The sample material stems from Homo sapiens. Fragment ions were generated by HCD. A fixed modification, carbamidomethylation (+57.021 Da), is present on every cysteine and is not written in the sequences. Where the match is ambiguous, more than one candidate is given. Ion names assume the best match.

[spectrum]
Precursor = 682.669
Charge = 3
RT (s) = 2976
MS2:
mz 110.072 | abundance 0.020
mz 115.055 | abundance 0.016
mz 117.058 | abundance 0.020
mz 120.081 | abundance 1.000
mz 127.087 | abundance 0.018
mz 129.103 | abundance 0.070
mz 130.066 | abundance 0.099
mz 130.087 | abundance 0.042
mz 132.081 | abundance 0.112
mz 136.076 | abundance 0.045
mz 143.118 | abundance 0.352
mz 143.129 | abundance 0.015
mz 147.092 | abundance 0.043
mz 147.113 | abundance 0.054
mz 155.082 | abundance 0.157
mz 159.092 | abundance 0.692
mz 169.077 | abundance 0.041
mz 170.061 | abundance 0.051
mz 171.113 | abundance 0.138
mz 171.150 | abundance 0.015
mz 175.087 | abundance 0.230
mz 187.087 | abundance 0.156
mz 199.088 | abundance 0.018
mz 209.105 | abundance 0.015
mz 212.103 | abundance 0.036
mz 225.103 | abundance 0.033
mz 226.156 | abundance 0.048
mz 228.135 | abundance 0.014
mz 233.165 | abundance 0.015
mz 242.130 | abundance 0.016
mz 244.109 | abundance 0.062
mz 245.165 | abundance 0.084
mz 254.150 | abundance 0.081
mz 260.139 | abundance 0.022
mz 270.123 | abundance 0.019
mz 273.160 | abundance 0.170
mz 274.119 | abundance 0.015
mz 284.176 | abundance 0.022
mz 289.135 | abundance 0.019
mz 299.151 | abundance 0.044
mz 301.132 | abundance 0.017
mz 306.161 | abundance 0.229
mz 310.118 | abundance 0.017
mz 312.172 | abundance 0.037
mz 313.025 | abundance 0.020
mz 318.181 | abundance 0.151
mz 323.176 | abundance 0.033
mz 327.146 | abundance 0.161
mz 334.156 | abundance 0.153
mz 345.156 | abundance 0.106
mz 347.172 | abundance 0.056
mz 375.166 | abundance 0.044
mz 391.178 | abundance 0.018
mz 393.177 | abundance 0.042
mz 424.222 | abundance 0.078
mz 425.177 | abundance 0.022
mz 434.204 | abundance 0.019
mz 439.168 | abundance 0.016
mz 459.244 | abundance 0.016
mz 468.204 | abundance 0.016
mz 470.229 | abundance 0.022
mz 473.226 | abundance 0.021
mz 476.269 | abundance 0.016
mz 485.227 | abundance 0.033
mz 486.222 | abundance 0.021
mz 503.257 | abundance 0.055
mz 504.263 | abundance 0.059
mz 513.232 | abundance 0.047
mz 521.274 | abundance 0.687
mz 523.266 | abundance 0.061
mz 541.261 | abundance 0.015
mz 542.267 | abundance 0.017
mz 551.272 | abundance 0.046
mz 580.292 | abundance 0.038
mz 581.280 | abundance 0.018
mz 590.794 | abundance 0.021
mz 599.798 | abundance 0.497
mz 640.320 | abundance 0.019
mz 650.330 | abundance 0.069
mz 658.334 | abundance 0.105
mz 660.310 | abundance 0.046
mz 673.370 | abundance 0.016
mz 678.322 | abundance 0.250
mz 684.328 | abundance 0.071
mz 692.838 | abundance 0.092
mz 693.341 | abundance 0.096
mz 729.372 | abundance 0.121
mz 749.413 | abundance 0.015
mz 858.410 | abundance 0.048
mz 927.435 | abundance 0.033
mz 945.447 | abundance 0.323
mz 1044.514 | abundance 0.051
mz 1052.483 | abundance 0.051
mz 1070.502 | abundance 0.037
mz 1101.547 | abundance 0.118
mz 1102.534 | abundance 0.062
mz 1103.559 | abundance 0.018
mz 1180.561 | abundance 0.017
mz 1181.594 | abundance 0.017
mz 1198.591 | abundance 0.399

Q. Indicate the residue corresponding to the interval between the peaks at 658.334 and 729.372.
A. The gap is 71.038, which matches alanine (A), residue mass 71.037.

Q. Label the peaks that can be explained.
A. 147.113 y1 +K; 424.222 y4 +GGY; 521.274 y5 +P; 658.334 y6 +H; 729.372 y7 +A; 858.410 y8 +E; 473.226 y9^2+ +S; 1044.514 y10 +V; 551.272 y11^2+ +G; 1198.591 y12 +P; 599.798 y12^2+; 692.838 y13^2+ +W; 171.113 b2 +GI; 318.181 b3 +F; 504.263 b4 +W; 1101.547 b10; 129.103 y1-H2O; 130.087 y1-NH3; 542.267 y11-H2O^2+; 590.794 y12-H2O^2+; 684.328 y13-NH3^2+; 143.118 a2; 476.269 a4; 127.087 internal-PG-CO; 155.082 internal-PG; 209.105 internal-AH; 212.103 internal-PGG; 244.109 internal-WG; 254.150 internal-PGV; 306.161 internal-FW-CO; 327.146 internal-WGT-H2O; 334.156 internal-FW; 345.156 internal-WGT; 375.166 internal-PGGY; 391.178 internal-FWG; 425.177 internal-SEAH; 470.229 internal-PGVSE; 541.261 internal-PGVSEA; 110.072 H immonium; 120.081 F immonium; 136.076 Y immonium; 159.092 W immonium; 693.341 y13^2+ M+1

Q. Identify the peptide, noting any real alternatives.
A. GIFWGTWPGVSEAHPGGYK
Certainty: very high

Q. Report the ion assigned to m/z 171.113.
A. The ion b2 gives the peak at m/z 171.113; it corresponds to the first 2 residues (GI), charge 1+.

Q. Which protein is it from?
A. Fibroleukin (FGL2, Q14314), residues 404 to 422.

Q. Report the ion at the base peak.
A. You are looking at F immonium at m/z 120.081, which corresponds to the immonium ion of phenylalanine.

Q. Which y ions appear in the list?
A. y1, y4, y5, y6, y7, y8, y9, y10, y11, y12 and y13.